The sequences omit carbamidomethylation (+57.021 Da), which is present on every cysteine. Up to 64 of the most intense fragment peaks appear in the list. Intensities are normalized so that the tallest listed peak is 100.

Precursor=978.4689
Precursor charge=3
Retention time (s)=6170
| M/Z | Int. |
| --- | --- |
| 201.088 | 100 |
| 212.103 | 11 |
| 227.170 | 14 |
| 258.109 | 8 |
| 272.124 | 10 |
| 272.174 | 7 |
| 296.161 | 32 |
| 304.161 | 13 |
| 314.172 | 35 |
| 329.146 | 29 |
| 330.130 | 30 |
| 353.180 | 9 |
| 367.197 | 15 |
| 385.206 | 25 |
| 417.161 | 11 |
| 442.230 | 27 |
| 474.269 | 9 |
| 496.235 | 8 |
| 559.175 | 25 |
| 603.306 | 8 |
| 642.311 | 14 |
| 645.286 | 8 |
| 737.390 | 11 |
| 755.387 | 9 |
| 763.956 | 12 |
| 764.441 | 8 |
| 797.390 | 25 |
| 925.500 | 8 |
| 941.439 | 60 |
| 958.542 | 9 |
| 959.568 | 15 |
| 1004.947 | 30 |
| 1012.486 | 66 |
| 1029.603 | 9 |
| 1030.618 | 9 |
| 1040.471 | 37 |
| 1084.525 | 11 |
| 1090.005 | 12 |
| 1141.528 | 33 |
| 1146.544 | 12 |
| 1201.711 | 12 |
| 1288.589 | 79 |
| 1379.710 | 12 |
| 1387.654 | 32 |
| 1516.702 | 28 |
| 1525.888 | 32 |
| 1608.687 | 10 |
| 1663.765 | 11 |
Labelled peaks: 201.09 (b2) | 258.11 (EQ internal) | 296.16 (b3-H2O) | 304.16 (y2) | 314.17 (b3) | 329.15 (AEQ internal) | 367.20 (b4-H2O) | 385.21 (b4) | 417.16 (ATED internal) | 442.23 (LAEQ internal) | 474.27 (y4) | 496.24 (b5-H2O) | 603.31 (y5) | 642.31 (b6) | 737.39 (b7-H2O) | 755.39 (b7) | 797.39 (y7) | 925.50 (b9) | 941.44 (y9) | 1004.95 (y18++) | 1012.49 (y10) | 1040.47 (y19++) | 1090.01 (y20++) | 1141.53 (y11) | 1146.54 (y21++) | 1288.59 (y12) | 1387.65 (y13) | 1516.70 (y14) | 1663.77 (y15)
Best match: EALAEQLVATEDFEVFEAGSGHEAVER [0.99]
PTMs: none
Elemental formula: C127H193N33O47
Bond coverage: 18 of 26
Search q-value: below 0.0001
Organism: Paracoccus denitrificans
Neutral mass: 2932.385 Da

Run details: In terms of species, the sample is from Paracoccus denitrificans PD1222. The sample: strain: PD1222; material: cells; time: mid-exponential phase; extract: SDS lysate, tryptic peptides (SP3). Protease for the digest: trypsin. The experiment used Q Exactive as its mass spectrometer.